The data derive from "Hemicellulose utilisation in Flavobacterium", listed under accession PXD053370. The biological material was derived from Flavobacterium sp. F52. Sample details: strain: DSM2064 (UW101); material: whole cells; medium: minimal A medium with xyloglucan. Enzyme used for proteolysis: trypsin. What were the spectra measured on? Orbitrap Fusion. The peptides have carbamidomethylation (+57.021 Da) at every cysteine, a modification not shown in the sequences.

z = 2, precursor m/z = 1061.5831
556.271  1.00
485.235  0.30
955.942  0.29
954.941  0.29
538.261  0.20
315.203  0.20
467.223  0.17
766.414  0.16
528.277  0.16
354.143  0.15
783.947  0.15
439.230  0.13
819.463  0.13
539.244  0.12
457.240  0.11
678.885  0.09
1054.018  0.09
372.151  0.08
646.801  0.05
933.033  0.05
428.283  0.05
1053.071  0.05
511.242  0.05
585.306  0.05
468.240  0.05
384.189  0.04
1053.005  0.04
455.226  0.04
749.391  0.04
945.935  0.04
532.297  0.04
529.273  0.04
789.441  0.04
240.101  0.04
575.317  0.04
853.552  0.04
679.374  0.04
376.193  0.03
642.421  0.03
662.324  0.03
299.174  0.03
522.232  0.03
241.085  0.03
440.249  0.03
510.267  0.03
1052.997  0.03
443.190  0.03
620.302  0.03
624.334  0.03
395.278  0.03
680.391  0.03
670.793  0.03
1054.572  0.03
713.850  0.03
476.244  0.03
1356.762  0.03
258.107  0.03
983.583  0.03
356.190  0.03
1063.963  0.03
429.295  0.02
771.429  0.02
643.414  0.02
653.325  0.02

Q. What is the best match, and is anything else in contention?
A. EQNLAPLPFEMPLTLIPAK
Certainty: very high
Could also be: none

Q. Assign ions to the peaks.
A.
| m/z | ion |
|---|---|
| 315.203 | y3 |
| 428.283 | y4 |
| 642.421 | y6 |
| 983.583 | y9 |
| 1356.762 | y12 |
| 678.885 | y12 2+ |
| 783.947 | y14 2+ |
| 819.463 | y15 2+ |
| 933.033 | y17 2+ |
| 258.107 | b2 |
| 372.151 | b3 |
| 485.235 | b4 |
| 556.271 | b5 |
| 653.325 | b6 |
| 766.414 | b7 |
| 240.101 | b2-H2O |
| 241.085 | b2-NH3 |
| 354.143 | b3-H2O |
| 467.223 | b4-H2O |
| 538.261 | b5-H2O |
| 539.244 | b5-NH3 |
| 749.391 | b7-NH3 |
| 457.240 | a4 |
| 528.277 | a5 |
| 1053.071 | p-NH3 2+ |
| 356.190 | internal QNL |

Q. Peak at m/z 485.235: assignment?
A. m/z 485.235, ion b4, the first 4 residues (EQNL), charge 1+.

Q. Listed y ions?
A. y3, y4, y6, y9, y12, y14, y15 and y17.